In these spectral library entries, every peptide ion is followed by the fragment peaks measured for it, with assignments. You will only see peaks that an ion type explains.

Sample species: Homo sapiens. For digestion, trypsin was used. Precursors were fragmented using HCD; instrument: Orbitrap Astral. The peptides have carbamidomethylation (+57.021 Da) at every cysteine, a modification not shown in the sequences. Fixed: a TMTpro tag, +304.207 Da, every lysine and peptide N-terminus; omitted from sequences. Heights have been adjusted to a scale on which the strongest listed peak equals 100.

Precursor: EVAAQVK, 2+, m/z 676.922
305.216 → 29 <cleaved tag>
406.262 → 11 <a1>
434.258 → 73 <b1>
451.321 → 53 <y1>
505.335 → 14 <a2>
533.327 → 30 <b2>
550.386 → 38 <y2>
604.363 → 42 <b3>
749.482 → 31 <y4>
775.468 → 13 <a5>
803.459 → 100 <b5>
820.529 → 28 <y5>
874.529 → 16 <a6>
902.528 → 35 <b6>
919.587 → 23 <y6>
Confidence: 90%

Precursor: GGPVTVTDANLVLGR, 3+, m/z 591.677
305.214 → 69 <cleaved tag>
345.223 → 23 <y3>
419.257 → 100 <b2>
615.379 → 32 <b4>
698.412 → 49 <b5-H2O>
716.422 → 33 <b5>
742.457 → 28 <y7>
857.486 → 21 <y8>
958.525 → 49 <y9>
Confidence: 99%

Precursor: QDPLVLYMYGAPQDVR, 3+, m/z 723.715
136.075 → 66 <imm Y>
175.119 → 31 <y1>
221.090 → 13 <YG internal>
226.117 → 10 <PQ internal>
274.187 → 93 <y2>
277.154 → 14 <LY internal>
341.145 → 9 <PQD internal>
389.216 → 9 <y3>
433.277 → 12 <b1>
548.300 → 50 <b2>
614.327 → 17 <y5>
645.352 → 16 <b3>
685.361 → 19 <y6>
730.439 → 8 <a4>
742.382 → 46 <y7>
758.437 → 100 <b4>
857.503 → 51 <b5>
905.447 → 27 <y8>
970.587 → 20 <b6>
1036.487 → 23 <y9>
1199.550 → 14 <y10>
Confidence: 99%

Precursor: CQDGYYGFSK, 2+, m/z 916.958
305.215 → 88 <cleaved tag>
451.317 → 26 <y1>
465.244 → 89 <b1>
565.304 → 20 <a2>
593.305 → 17 <b2>
708.336 → 87 <b3>
742.451 → 69 <y4>
765.348 → 18 <b4>
905.506 → 38 <y5>
928.421 → 100 <b5>
1063.486 → 18 <a6>
1091.483 → 53 <b6>
1125.589 → 82 <y7>
Confidence: 99%

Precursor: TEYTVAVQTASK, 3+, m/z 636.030
136.075 → 12 <imm Y>
143.118 → 11 <VA-CO internal>
171.113 → 11 <VA internal>
228.134 → 9 <VQ internal>
305.214 → 11 <cleaved tag>
406.262 → 7 <b1>
410.746 → 12 <y5-H2O 2+>
451.320 → 42 <y1>
535.305 → 28 <b2>
538.352 → 75 <y2>
609.390 → 48 <y3>
698.367 → 32 <b3>
710.437 → 40 <y4>
781.407 → 72 <b4-H2O>
799.417 → 100 <b4>
820.490 → 8 <y5-H2O>
821.468 → 11 <y5-NH3>
838.496 → 13 <y5>
870.488 → 7 <a5>
880.474 → 14 <b5-H2O>
898.484 → 41 <b5>
969.521 → 70 <b6>
1068.589 → 16 <b7>
Confidence: 99%